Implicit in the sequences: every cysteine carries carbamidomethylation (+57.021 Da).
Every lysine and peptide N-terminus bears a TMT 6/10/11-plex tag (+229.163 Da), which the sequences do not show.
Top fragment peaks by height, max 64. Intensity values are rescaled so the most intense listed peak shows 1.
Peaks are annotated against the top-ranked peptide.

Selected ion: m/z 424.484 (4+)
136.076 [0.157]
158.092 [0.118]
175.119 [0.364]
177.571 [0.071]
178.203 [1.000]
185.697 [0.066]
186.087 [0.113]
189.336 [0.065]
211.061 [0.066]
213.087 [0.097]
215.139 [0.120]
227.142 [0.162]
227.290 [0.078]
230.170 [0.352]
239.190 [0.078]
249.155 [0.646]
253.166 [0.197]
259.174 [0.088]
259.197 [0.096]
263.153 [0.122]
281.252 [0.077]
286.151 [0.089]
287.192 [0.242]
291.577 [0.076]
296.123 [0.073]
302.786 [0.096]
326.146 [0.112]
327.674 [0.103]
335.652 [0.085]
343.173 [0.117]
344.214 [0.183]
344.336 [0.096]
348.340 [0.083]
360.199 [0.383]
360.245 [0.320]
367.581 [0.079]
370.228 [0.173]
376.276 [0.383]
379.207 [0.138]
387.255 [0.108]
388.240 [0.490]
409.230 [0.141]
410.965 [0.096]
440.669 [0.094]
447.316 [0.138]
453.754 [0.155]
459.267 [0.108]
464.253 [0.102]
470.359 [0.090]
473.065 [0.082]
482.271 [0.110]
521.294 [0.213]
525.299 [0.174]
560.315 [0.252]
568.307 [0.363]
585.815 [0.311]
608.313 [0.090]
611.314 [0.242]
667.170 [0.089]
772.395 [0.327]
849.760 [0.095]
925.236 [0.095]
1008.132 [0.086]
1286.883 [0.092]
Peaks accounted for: y1-NH3 (158.092) | y1 (175.119) | int GQ (186.087) | int PD (213.087) | whole tag (230.170) | a1 (259.197) | b3 2+ (263.153) | y2-NH3 (286.151) | b1 (287.192) | b4 2+ (327.674) | y3-NH3 (343.173) | y3 (360.199) | a2 (360.245) | b2-H2O (370.228) | b8 3+ (379.207) | b2 (388.240) | b6-NH3 2+ (453.754) | y4 (459.267) | int LRPD (482.271) | y9 2+ (521.294) | b3 (525.299) | y5 (560.315) | b8 2+ (568.307) | y10 2+ (585.815) | y7 (772.395)
Putative IDs:
1. GTHELRPDTVGQR: near certain, 99%
Calculated mass: 1693.9063 Da | Matched intensity: 48% | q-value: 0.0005 | From protein: Circadian-associated transcriptional repressor (Ciart, Q3TQ03) | Location: 40-52 | Protein's organism: Mus musculus | Measured neutral mass: 1693.907 Da | Residues the ladder does not order: L5-R6, P7-D8, G11-Q12

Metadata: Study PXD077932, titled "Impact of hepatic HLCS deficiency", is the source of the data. The specimen is from Mus musculus. Experimental condition: run type: fraction series; material: liver; genotype: Hlcs floxed; time: 24 h fasted; tmt mix: eGFP-injected control and iCre-injected Hlcs liver knockout; fraction: 22. Digestion was done with trypsin. The fragmentation method was HCD, and the measurements were made on Orbitrap Fusion Lumos.